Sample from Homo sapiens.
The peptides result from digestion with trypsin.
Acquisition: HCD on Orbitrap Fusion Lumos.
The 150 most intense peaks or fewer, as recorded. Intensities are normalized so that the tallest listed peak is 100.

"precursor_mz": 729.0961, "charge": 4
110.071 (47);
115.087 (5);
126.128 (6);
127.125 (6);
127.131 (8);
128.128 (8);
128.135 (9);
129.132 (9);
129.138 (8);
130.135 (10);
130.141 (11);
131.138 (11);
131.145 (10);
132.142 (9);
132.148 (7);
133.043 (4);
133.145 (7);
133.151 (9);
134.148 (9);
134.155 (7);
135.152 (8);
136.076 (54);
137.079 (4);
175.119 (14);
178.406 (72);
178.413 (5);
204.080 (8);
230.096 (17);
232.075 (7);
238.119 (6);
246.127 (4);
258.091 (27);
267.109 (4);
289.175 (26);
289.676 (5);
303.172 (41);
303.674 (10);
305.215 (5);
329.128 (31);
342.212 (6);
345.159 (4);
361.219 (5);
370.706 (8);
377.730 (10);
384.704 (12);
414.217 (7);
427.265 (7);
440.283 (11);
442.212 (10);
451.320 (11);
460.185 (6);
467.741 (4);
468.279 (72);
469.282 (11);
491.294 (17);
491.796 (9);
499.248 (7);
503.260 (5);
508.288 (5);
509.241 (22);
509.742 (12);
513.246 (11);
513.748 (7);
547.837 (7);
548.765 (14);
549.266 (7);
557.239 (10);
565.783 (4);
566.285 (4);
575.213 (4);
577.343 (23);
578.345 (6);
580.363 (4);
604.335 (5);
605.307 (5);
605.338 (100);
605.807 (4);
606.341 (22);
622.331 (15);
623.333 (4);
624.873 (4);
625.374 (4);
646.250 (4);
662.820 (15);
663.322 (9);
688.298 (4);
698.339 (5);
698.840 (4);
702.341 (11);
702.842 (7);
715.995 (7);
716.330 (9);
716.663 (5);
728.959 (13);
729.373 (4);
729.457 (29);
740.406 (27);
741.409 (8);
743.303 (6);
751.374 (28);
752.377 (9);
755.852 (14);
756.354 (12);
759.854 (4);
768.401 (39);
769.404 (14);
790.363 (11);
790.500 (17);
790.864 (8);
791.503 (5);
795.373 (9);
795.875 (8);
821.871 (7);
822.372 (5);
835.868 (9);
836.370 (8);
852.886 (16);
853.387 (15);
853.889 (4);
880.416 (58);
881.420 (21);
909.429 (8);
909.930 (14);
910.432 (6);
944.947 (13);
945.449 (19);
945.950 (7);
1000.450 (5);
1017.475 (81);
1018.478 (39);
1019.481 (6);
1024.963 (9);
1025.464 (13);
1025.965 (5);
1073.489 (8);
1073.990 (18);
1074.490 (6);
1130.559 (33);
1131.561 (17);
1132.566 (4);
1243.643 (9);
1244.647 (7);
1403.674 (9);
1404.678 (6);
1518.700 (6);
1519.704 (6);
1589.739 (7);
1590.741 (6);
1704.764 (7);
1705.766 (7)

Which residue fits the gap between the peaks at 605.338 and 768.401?
Subtraction gives 163.063, which matches the residue mass of tyrosine (Y) (163.063).

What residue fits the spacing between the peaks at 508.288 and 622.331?
Observed difference: 114.043. Matching residue: asparagine (N). Residue mass: 114.043.

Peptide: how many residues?
Residues: 21.

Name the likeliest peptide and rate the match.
{"[TMTpro]-YHYPC[Carbamidomethyl]AIDADC[Carbamidomethyl]LLHEENFSVR": 0.99}

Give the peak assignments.
b2 (605.34); y8 (1017.48); b1 (468.28); y7 (880.42); immonium Y (136.08); immonium H (110.07); b2++ (303.17); b3 (768.40); y8 M+1 (1018.48); y9 (1130.56); internal PC[Carbamidomethyl]A (329.13); y6 (751.37); internal PC[Carbamidomethyl] (258.09); a3 (740.41); a2 (577.34); y8++ (509.24); b2 M+1 (606.34); y7 M+1 (881.42); y16++ M+1 (945.45); y18++ M+1 (1073.99); y9 M+1 (1131.56); internal PC[Carbamidomethyl]-CO (230.10); y14++ (852.89); b8++ (662.82); y14++ M+1 (853.39); y5 (622.33); y1 (175.12); b3 M+1 (769.40); b6++ (548.77); y15++ M+1 (909.93); b10++ (755.85); y17++ M+1 (1025.46); y16++ (944.95); b10++ M+1 (756.35); b3++ (384.70); y8++ M+1 (509.74); b1 M+1 (469.28); y11++ (702.34); b5++ (513.25); reporter (131.14); a1 (440.28); reporter (130.14); internal PC[Carbamidomethyl]AI (442.21); reporter (131.15); reporter (130.14); internal PC[Carbamidomethyl]AID (557.24); b2++ M+1 (303.67); y11 (1403.67); reporter (129.13); y13++ (795.37); b8++ M+1 (663.32); reporter (132.14); reporter (134.15); y18+++ M+1 (716.33); b11++ (835.87); y17++ (1024.96); reporter (128.14); y10 (1243.64); reporter (133.15); y6 M+1 (752.38); reporter (127.13); reporter (129.14); a3 M+1 (741.41); internal C[Carbamidomethyl]A-CO (204.08); y13++ M+1 (795.88); reporter (135.15); reporter (128.13); y15++ (909.43); b11++ M+1 (836.37); y18++ (1073.49); reporter (134.16); y18+++ (716.00); y14 M+1 (1705.77); y14 (1704.76); reporter (132.15); reporter (133.15); y11++ M+1 (702.84); y10 M+1 (1244.65); y16++ M+2 (945.95); b6++ M+1 (549.27); internal C[Carbamidomethyl]A (232.08); y13 (1589.74); b5++ M+1 (513.75); y11 M+1 (1404.68); y18++ M+2 (1074.49); y12 (1518.70); reporter (126.13); y15++ M+2 (910.43); reporter (127.13); internal C[Carbamidomethyl]AID (460.19); y8 M+2 (1019.48); y12 M+1 (1519.70); a2 M+1 (578.35); y13 M+1 (1590.74); b9++ (698.34); cleaved tag (305.22); y17++ M+2 (1025.97); y3 (361.22); y4 (508.29); b7++ (605.31); y18+++ M+2 (716.66); y8-NH3 (1000.45); immonium C(cam) (133.04); y14++ M+2 (853.89); y12++ (759.85); y9++ M+1 (566.29); y9++ (565.78); internal HE (267.11); y9 M+2 (1132.57); internal C[Carbamidomethyl]AI (345.16); b9++ M+1 (698.84); b7++ M+1 (605.81); immonium Y M+1 (137.08); y5 M+1 (623.33)

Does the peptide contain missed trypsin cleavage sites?
No site was missed.

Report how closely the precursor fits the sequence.
Calculated m/z 729.0959 implies an error of +0.2 ppm.

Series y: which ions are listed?
y1, y3, y4, y5, y6, y7, y8, y9, y10, y11, y12, y13, y14, y15, y16, y17 and y18.

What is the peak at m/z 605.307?
The signal at m/z 605.307 is annotated b7++: the first 7 residues (YHYPCAI), charge 2+.